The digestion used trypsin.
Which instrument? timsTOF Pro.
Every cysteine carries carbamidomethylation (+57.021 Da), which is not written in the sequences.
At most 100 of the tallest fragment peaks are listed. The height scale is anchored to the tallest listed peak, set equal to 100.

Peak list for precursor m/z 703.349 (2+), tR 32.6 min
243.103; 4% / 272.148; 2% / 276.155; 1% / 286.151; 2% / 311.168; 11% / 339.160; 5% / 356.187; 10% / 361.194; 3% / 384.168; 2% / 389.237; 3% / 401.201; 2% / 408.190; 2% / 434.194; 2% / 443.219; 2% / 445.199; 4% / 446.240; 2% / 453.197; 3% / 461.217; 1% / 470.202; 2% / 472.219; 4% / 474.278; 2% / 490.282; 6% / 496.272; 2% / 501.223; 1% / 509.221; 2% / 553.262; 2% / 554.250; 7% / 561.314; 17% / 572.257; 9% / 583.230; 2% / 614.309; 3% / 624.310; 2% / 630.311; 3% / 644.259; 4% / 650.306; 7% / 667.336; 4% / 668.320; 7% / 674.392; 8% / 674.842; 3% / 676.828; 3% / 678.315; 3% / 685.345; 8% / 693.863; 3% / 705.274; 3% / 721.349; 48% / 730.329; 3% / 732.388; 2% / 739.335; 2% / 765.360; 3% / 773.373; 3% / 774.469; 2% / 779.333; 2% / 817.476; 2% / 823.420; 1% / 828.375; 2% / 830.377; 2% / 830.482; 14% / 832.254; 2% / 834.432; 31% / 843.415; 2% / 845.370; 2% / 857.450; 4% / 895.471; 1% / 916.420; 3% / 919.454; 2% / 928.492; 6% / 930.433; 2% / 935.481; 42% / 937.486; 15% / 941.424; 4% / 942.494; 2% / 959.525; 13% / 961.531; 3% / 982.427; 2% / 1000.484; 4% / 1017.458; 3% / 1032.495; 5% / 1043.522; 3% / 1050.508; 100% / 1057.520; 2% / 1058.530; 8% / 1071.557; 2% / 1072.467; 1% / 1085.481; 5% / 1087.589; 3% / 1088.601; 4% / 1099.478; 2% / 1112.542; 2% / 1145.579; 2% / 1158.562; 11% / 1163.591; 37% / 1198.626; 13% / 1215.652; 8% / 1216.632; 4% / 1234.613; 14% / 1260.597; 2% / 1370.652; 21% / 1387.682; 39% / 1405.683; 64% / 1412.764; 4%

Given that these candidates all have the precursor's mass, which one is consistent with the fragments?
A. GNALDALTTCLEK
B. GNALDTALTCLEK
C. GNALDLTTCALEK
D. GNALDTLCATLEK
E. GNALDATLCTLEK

D (GNALDTLCATLEK). In terms of matched b and y ions, the counts are 11 for A, 13 for B, 11 for C, 17 for D and 12 for E.

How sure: almost certain
Annotation: {"243.10": "b3", "276.16": "y2", "339.16": "b4-17", "356.19": "b4", "389.24": "y3", "401.20": "ALDT internal", "453.20": "b5-18", "490.28": "y4", "554.25": "b6-18", "561.31": "y5", "572.26": "b6", "667.34": "b7-18", "668.32": "b7-17", "674.84": "y12^2+", "685.35": "b7", "721.35": "y6", "834.43": "y7", "845.37": "b8", "916.42": "b9", "935.48": "y8", "1017.46": "b10", "1032.50": "y9-18", "1050.51": "y9", "1112.54": "b11-18", "1145.58": "y10-18", "1163.59": "y10", "1216.63": "y11-18", "1234.61": "y11", "1405.68": "p"}
Further peaks fit a co-eluting peptide: TSQQEGVLSLWR, 2+, precursor 702.36. Ions: y2 361.19, b4 445.20, y3 474.28, y5 674.39, b7 730.33, y7 830.48, b8 843.42, y8 959.53, b10 1043.52